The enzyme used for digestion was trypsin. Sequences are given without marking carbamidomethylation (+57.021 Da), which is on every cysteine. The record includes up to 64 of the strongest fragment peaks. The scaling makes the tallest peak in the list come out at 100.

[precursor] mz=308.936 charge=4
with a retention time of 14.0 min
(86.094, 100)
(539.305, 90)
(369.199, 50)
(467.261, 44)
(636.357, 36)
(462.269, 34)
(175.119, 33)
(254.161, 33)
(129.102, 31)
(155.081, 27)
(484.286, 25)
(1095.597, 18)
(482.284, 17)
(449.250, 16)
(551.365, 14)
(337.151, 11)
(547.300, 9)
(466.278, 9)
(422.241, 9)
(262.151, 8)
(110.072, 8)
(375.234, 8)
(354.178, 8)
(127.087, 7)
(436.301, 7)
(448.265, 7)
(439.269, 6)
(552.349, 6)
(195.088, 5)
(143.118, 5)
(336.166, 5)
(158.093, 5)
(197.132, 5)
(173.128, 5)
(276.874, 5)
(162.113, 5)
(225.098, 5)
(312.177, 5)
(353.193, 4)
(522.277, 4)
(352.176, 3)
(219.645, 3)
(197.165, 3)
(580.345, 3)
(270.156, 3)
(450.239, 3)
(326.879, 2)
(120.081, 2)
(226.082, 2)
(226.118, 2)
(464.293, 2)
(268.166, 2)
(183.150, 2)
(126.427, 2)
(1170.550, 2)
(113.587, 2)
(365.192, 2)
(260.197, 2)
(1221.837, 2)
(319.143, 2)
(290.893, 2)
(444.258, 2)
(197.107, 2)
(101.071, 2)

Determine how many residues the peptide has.
11 residues in total.

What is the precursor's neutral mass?
It comes to 1231.715 Da, via (m/z − 1.00728) × 4.

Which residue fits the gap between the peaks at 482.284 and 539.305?
For a gap of 57.021, the match is glycine (G), with residue mass 57.021.

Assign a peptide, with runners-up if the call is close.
{"QNKLIPGIGHR": "99%"}

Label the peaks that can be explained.
101.071 -> a1; 110.072 -> immonium H; 127.087 -> int(PG-CO); 155.081 -> int(PG); 158.093 -> y1-NH3; 175.119 -> y1; 195.088 -> int(GH); 225.098 -> b2-H2O; 226.082 -> b2-NH3; 268.166 -> int(IPG); 270.156 -> y5^2; 312.177 -> y2; 352.176 -> y3-NH3; 353.193 -> b3-H2O; 354.178 -> b3-NH3; 365.192 -> int(GIGH); 369.199 -> y3; 466.278 -> b4-H2O; 467.261 -> b4-NH3; 482.284 -> y4; 484.286 -> b4; 522.277 -> y5-NH3; 539.305 -> y5; 580.345 -> b5-NH3; 636.357 -> y6

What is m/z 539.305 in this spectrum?
m/z 539.305 is due to y5, that is, the last 5 residues (GIGHR), charge 1+.

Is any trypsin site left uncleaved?
The number of missed sites is 1: after K3.

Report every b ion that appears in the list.
b4.